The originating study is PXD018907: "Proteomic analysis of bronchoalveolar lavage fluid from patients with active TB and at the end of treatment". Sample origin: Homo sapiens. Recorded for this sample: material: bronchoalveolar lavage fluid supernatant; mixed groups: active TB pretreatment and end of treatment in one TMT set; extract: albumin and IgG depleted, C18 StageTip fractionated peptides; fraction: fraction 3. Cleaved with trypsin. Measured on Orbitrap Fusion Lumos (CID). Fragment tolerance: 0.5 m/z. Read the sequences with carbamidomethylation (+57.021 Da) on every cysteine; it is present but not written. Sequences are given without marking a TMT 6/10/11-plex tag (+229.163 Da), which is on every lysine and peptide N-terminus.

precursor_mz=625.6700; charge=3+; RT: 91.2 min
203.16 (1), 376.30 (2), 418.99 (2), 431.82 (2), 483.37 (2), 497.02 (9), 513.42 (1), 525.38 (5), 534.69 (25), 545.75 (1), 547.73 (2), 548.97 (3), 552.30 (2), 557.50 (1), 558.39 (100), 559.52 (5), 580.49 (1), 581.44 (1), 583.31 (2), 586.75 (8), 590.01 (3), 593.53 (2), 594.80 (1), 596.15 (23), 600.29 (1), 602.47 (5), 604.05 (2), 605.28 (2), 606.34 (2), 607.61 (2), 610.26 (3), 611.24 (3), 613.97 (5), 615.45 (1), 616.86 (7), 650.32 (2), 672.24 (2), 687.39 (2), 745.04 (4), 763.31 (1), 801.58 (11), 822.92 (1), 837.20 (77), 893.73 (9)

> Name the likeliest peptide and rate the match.
LLGHWEEAAHDLALA, secure

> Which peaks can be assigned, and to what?
483.37 b6(2+) | 745.04 b11(2+) | 497.02 b11(3+) | 801.58 b12(2+) | 534.69 b12(3+) | 837.20 b13(2+) | 558.39 b13(3+) | 893.73 b14(2+) | 596.15 b14(3+)

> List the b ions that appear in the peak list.
b6, b11, b12, b13 and b14.

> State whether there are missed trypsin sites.
Count: 0.

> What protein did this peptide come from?
Putative protein FAM10A4 (ST13P4, Q8IZP2), residues 190 to 204; number of other genes with the same peptide: 1.

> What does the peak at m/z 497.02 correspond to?
Assignment for m/z 497.02: b11(3+), i.e. the first 11 residues (LLGHWEEAAHD), charge 3+.